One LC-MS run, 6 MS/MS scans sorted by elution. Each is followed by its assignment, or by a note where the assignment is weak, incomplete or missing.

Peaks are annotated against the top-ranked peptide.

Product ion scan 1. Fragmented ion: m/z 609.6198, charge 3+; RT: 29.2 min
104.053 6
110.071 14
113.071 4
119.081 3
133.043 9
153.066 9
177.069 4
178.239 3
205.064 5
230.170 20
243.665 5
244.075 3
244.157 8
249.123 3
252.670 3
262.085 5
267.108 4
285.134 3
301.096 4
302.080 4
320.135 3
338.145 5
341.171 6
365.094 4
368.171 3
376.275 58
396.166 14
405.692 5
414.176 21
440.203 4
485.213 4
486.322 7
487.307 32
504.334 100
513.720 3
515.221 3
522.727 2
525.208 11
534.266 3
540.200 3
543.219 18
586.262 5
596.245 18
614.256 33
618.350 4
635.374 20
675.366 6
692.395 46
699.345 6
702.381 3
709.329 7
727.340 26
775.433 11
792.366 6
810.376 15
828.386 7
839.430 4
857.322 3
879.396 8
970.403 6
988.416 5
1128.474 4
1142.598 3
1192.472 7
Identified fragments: no assignments
Call: unidentified

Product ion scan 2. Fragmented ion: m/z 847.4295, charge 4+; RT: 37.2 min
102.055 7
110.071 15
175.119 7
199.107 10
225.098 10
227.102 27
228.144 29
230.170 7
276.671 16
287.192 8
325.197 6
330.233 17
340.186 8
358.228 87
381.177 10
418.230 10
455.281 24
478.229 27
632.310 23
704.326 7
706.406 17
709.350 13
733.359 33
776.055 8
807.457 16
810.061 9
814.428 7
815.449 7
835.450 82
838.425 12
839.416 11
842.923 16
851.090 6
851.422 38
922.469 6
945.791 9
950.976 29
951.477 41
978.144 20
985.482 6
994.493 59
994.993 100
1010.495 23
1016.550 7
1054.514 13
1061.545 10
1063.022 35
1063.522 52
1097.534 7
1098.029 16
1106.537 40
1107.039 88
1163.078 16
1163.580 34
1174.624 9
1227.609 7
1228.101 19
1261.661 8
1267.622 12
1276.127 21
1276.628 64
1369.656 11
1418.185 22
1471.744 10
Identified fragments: no assignments
Call: no peptide assigned
A peptide near this m/z would explain some peaks: (+229.16)-GAPPPGEPELSHSGSERPEQTGLLTGGASGGAR, charge 4, m/z 847.18; its peaks: y1 175.119, b2 358.228, b3 455.281, y8 632.310, b6 706.406, y9 733.359, b7 835.450, y12 1016.550, b9 1061.545, b10 1174.624, b11 1261.661, y16 1471.744

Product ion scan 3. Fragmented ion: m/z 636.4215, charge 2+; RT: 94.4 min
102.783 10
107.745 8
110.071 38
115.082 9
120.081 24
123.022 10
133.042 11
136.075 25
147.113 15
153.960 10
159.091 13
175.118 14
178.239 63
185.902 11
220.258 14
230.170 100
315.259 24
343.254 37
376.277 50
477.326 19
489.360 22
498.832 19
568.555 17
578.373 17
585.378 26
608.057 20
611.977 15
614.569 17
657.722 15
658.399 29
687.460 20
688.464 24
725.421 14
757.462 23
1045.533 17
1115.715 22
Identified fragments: no assignments
Call: unidentified

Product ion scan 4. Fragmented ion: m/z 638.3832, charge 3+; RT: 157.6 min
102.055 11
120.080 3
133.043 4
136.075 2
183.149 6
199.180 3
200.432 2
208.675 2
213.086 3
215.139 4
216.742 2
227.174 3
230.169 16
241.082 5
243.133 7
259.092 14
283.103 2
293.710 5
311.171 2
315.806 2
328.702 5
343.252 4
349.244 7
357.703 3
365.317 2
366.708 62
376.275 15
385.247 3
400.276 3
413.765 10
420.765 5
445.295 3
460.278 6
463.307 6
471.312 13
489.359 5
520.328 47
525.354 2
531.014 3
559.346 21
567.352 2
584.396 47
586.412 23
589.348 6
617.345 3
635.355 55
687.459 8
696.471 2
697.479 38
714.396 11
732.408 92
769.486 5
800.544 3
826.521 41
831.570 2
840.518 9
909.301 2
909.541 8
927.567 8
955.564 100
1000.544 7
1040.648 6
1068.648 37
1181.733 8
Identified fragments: no assignments
Call: unidentified

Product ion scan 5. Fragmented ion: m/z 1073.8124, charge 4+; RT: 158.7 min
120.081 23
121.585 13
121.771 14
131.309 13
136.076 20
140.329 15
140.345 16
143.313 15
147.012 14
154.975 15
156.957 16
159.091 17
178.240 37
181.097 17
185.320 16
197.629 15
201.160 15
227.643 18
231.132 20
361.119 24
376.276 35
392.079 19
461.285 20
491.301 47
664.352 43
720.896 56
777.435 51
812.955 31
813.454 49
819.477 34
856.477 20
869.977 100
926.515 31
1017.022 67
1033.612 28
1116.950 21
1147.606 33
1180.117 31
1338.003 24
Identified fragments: no assignments
Call: unassigned

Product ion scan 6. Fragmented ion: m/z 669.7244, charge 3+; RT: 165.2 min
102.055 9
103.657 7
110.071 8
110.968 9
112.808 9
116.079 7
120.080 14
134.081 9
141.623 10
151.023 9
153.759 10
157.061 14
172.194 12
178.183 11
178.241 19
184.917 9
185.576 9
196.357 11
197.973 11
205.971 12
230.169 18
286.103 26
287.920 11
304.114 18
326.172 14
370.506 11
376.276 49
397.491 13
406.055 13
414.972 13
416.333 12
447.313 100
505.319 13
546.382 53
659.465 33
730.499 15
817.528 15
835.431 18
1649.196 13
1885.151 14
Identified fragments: no assignments
Call: no peptide assigned

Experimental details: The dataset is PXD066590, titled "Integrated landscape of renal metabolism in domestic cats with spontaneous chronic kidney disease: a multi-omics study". Source organism: Felis catus. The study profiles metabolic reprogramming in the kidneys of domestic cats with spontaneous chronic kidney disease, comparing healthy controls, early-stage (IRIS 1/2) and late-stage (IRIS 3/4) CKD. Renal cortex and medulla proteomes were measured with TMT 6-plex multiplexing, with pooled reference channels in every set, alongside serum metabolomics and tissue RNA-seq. Conditions of this sample: material: kidney medulla. Digestion was done with trypsin. Spectrometer: Orbitrap Fusion Lumos.